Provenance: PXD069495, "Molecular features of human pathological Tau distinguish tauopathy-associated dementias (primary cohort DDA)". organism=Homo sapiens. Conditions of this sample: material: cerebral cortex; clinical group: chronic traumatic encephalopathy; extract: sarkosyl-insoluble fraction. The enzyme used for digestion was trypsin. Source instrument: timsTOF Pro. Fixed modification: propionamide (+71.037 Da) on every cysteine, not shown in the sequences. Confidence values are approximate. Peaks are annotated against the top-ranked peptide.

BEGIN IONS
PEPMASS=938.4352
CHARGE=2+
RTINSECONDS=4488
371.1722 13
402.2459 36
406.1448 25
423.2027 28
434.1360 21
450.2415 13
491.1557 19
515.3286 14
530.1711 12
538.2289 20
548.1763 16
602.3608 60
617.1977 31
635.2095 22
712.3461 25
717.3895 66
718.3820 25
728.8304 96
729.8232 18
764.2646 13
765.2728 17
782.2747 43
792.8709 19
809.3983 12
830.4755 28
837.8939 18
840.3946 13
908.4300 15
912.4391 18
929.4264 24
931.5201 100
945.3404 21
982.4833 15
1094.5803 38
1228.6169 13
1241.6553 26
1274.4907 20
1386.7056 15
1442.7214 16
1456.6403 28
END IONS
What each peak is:
402.2459,y3
434.1360,b4
491.1557,b5
515.3286,y4
530.1711,b6-H2O
548.1763,b6
602.3608,y5
617.1977,b7-H2O
635.2095,b7
717.3895,y6
764.2646,b8-H2O
782.2747,b8
830.4755,y7
929.4264,parent-H2O(2+)
931.5201,y8
945.3404,b9
1094.5803,y9
1241.6553,y10
1274.4907,b12
1442.7214,y13
Possible peptides: {"SDGCGGSFYTLDSLNLR": "very strong"}
Modifications: only the fixed ones | Share of listed intensity explained: 58% | Cleavages seen: 11 of 16 | Source protein: Huntingtin (HTT, P42858) | Position in protein: 1805-1821 | Neutral mass: 1874.856 Da